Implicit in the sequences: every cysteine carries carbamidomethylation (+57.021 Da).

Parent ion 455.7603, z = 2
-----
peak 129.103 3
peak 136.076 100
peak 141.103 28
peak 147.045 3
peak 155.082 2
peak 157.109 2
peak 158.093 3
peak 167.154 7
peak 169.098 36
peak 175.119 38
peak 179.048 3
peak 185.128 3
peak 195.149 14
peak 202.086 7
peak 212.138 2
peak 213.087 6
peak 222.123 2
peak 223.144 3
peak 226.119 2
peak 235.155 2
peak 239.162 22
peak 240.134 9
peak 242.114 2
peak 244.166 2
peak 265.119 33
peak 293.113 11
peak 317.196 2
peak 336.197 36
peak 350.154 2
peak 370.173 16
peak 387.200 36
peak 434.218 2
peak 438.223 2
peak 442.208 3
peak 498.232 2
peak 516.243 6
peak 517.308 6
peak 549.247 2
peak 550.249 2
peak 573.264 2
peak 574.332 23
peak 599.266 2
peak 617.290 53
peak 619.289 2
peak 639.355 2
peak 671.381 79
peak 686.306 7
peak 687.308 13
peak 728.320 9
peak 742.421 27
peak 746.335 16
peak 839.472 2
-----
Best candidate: APAPGSIAAR
Confidence: 0.99
Not ruled out: -
PTMs: none
Share of listed intensity explained: 44%
Cleavages seen: 7 of 9
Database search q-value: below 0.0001
Species: Brucella abortus
Peak identities: {"y7": 671.381, "y1": 175.119, "b2": 169.098, "y7^2": 336.197, "a2": 141.103, "y8": 742.421, "y6": 574.332, "b3": 240.134, "y5": 517.308, "int. IA": 185.128, "y1-17": 158.093, "y3": 317.196, "int. PG": 155.082, "y9": 839.472, "a3": 212.138, "int. PGS": 242.114, "b3-18": 222.123, "int. APG": 226.119, "y1-18": 157.109}

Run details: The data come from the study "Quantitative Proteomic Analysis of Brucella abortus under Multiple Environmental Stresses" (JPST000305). Source species: Brucella abortus. Conditions of this sample: strain: 104-M; material: cells. Proteins were subjected to digestion with trypsin. The mass spectrometer was Q Exactive.